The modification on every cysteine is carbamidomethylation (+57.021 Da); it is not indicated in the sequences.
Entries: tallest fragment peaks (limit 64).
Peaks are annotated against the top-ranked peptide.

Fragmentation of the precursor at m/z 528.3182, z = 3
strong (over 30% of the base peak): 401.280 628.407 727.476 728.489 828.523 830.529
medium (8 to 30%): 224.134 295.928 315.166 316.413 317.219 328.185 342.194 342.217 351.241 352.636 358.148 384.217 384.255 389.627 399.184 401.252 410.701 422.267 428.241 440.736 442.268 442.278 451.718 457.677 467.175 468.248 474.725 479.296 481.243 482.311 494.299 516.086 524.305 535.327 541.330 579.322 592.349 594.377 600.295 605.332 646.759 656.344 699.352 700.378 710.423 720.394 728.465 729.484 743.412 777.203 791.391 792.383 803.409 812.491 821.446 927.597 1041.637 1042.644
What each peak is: 401.280 y3 +LLR, 628.407 y5 +VQ, 727.476 y6 +V, 828.523 y7 +T, 927.597 y8 +V, 1041.637 y9 +N, 328.185 b3 +DIV, 656.344 b6 +LTN, 384.255 y3-17, 524.305 b5-18, 315.166 int TNV
Likeliest peptide: DIVLTNVTVVQLLR - 99%
PTMs: none
Chemical formula: C71H127N19O21
Explained intensity: 32%
Neutral mass: 1581.933 Da

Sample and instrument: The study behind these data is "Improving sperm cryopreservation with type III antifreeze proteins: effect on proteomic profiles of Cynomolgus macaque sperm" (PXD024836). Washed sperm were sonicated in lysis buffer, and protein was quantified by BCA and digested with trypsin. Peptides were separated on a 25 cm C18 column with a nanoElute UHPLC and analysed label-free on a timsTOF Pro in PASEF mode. Recorded for this sample: organism: Macaca fascicularis; material: sperm. Digestion of the proteins employed trypsin. What were the spectra measured on? timsTOF Pro.